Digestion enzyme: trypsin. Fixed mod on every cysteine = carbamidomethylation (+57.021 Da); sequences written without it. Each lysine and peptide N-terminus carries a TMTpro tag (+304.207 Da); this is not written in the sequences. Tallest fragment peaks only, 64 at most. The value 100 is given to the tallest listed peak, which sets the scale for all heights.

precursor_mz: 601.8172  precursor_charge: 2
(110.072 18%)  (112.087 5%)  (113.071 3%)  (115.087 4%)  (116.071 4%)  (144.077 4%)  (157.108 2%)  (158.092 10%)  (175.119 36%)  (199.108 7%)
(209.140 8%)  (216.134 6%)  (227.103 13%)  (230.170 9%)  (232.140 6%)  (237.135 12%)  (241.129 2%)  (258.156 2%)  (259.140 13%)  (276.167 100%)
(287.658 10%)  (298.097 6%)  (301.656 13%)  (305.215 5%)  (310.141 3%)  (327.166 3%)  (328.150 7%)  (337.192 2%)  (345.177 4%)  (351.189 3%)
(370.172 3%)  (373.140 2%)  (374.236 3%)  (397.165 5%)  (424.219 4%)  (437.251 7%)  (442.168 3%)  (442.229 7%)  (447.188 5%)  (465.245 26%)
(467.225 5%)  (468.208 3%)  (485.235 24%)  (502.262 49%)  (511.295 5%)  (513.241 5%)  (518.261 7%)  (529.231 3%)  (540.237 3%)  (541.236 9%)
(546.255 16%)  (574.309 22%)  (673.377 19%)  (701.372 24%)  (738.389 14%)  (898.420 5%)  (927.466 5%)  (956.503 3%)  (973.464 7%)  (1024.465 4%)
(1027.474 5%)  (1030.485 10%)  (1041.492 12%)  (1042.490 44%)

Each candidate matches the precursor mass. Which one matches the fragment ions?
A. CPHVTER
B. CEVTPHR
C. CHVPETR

CHVPETR, labeled C.

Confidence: fairly high
Identified fragments: 175.12: y1 | 276.17: y2 | 502.26: y4 | 738.39: y6 | 465.25: b1 | 701.37: b3 | 927.47: b5 | 157.11: y1-18 | 158.09: y1-17 | 258.16: y2-18 | 259.14: y2-17 | 485.24: y4-17 | 437.25: a1 | 574.31: a2 | 673.38: a3 | 199.11: internal PE-28 | 209.14: internal HV-28 | 227.10: internal PE | 237.14: internal HV | 310.14: internal PET-18 | 328.15: internal PET | 110.07: H immonium | 112.09: R-17 immonium | 305.22: intact tag